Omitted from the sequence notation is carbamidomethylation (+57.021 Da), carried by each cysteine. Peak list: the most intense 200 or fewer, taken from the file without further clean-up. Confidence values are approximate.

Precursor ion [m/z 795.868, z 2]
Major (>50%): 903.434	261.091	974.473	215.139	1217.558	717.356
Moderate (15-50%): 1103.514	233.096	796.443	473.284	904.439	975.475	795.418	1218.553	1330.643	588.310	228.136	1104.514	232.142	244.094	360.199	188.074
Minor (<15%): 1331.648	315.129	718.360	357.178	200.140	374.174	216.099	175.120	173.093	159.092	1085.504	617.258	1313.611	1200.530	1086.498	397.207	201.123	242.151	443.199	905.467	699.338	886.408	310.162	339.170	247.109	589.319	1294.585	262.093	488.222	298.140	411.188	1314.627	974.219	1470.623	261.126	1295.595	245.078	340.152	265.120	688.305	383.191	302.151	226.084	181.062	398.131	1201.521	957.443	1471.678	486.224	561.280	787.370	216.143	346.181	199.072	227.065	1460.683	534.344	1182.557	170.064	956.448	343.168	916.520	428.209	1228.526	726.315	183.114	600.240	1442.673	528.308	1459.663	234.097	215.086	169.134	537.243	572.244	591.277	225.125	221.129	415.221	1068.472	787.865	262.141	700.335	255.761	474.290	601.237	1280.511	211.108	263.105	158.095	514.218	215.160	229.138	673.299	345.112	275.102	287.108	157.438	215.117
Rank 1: MELNEAWEDLQGR (very strong)
Share of listed intensity explained: 70%; Bond coverage: 11 of 12; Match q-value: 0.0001
Fragment assignments:
175.12 y1
232.14 y2
360.20 y3
473.28 y4
588.31 y5
717.36 y6
903.43 y7
974.47 y8
1103.51 y9
1217.56 y10
1330.64 y11
261.09 b2
374.17 b3
488.22 b4
617.26 b5
688.31 b6
158.10 y1-NH3
215.12 y2-NH3
699.34 y6-H2O
886.41 y7-NH3
957.44 y8-NH3
1085.50 y9-H2O
1200.53 y10-NH3
1313.61 y11-NH3
1442.67 y12-NH3
600.24 b5-NH3
233.10 a2
346.18 a3
200.14 internal LN-CO
216.10 internal NE-CO
226.08 internal NE-H2O
227.07 internal ED-H2O
228.14 internal LN
242.15 internal LQ
244.09 internal NE
245.08 internal ED
315.13 internal NEA
339.17 internal ELN-H2O
357.18 internal ELN
486.22 internal ELNE
159.09 W immonium
229.14 internal LN 13C
234.10 a2 13C
262.09 b2 13C
474.29 y4 13C
589.32 y5 13C
718.36 y6 13C
904.44 y7 13C
975.48 y8 13C
1104.51 y9 13C
1218.55 y10 13C
1331.65 y11 13C

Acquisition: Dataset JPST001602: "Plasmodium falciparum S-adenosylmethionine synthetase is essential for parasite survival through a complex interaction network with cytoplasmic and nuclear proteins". The sample: organism: Plasmodium falciparum; strain: NF54; extract: streptavidin pull-down of biotinylated proteins; method: nanoLC-MS/MS Orbitrap Exploris 480 DDA positive mode. The enzyme used for digestion was trypsin. Peptides were fragmented with HCD.